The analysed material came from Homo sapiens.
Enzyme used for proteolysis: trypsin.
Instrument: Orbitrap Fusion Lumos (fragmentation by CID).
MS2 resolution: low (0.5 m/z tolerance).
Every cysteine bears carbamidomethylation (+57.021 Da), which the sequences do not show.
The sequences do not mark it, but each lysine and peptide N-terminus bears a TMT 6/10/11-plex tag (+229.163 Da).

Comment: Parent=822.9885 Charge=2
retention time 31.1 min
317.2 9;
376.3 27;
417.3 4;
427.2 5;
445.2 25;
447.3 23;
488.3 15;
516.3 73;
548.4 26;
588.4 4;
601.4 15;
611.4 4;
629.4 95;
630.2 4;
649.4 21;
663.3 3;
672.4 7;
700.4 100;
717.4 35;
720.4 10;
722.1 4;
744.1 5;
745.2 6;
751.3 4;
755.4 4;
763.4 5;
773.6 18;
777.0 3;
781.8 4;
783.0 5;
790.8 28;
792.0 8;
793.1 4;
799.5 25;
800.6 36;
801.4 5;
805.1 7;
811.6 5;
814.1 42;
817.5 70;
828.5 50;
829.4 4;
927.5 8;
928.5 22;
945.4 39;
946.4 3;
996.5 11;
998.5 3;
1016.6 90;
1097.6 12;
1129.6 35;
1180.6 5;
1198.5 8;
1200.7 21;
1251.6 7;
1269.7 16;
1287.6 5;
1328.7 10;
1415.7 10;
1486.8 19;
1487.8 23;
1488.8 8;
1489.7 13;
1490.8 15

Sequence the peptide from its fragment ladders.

The 2+ precursor at m/z 822.9885 corresponds to a neutral mass of 1643.962 Da.

y series, C-terminal end first, starting from the mass of water plus a proton (19.018):
y1 376.3: +357.3 = K(+229.16)
y2 447.3: +71.0 = A
y3 548.4: +101.1 = T
y4 649.4: +101.0 = T
y5 720.4: +71.0 = A
y6 817.5: +97.1 = P
y7 945.4: +127.9 = Q
y8 1016.6: +71.2 = A
y9 1129.6: +113.0 = L/I
y10 1200.7: +71.1 = A
y11 1328.7: +128.0 = Q
Last y ion to whole peptide (MH+): 316.3 = S with the terminal +229.16

b ladder, read from the N-terminal end, beginning with a proton (1.007):
b1 317.2: +316.2 = S with the terminal +229.16
b2 445.2: +128.0 = Q
b3 516.3: +71.1 = A
b4 629.4: +113.1 = L/I
b5 700.4: +71.0 = A
b6 828.5: +128.1 = Q
b8 996.5: +168.0 = a gap that may be A + P (this step gives no order)
b9 1097.6: +101.1 = T
b11 1269.7: +172.1 = a gap that may be A + T, or D + G (this step gives no order)
Subtract the last b ion from the whole peptide (MH+, less water): 357.3 = K(+229.16)

The match is the peptide SQAIAQPATTAK. Its calculated mass is 1643.961 Da. The mass differences alone cannot distinguish L from I.

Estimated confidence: 0.99
Labelled peaks: 317.2 b1 | 376.3 y1 | 417.3 a2 | 427.2 b2-H2O | 445.2 b2 | 447.3 y2 | 488.3 a3 | 516.3 b3 | 548.4 y3 | 601.4 a4 | 611.4 b4-H2O | 629.4 b4 | 630.2 b4 M+1 | 649.4 y4 | 672.4 a5 | 700.4 b5 | 720.4 y5 | 799.5 y6-H2O | 814.1 parent-H2O²⁺ | 817.5 y6 | 828.5 b6 | 829.4 b6 M+1 | 927.5 y7-H2O | 928.5 y7-NH3 | 945.4 y7 | 946.4 y7 M+1 | 996.5 b8 | 998.5 y8-H2O | 1016.6 y8 | 1097.6 b9 | 1129.6 y9 | 1180.6 b10-H2O | 1200.7 y10 | 1251.6 b11-H2O | 1269.7 b11 | 1328.7 y11